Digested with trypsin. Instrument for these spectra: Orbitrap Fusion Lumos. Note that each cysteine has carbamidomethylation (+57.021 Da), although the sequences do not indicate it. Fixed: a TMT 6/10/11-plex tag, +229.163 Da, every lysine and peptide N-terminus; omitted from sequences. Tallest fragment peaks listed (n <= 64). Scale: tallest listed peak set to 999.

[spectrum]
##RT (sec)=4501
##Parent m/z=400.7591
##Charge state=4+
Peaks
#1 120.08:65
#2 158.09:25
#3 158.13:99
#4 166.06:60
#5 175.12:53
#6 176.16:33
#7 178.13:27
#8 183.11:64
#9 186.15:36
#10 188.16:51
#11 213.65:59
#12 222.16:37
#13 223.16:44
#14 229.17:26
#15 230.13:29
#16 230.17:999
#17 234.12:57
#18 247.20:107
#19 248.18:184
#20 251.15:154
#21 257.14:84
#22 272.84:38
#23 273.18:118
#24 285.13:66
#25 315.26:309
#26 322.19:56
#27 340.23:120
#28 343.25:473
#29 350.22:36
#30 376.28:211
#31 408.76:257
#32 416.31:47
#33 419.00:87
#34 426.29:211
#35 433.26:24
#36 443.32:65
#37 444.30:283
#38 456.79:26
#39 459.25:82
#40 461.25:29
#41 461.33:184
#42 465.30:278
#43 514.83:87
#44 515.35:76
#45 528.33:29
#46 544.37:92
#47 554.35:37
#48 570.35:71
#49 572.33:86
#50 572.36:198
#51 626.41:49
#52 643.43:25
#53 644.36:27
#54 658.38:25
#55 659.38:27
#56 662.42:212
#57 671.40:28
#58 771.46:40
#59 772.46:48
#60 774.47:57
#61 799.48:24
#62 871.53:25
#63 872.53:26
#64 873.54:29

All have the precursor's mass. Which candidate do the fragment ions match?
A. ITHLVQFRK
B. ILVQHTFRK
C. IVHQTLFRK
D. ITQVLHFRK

Answer: D

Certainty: high
What each peak is:
120.08	F immonium
223.16	internal LH-28
230.17	intact tag
251.15	internal LH
257.14	internal HF-28
272.84	y4(3+)
285.13	internal HF
315.26	a1
340.23	y3(2+)
343.25	b1
350.22	internal VLH
376.28	y1
408.76	y4(2+)
416.31	a2
426.29	b2-18
444.30	b2
456.79	y5-17(2+)
465.30	y5(2+)
514.83	y6(2+)
515.35	y2-17
544.37	a3
554.35	b3-18
570.35	y7-17(2+)
572.36	b3
662.42	y3-17
799.48	y4-17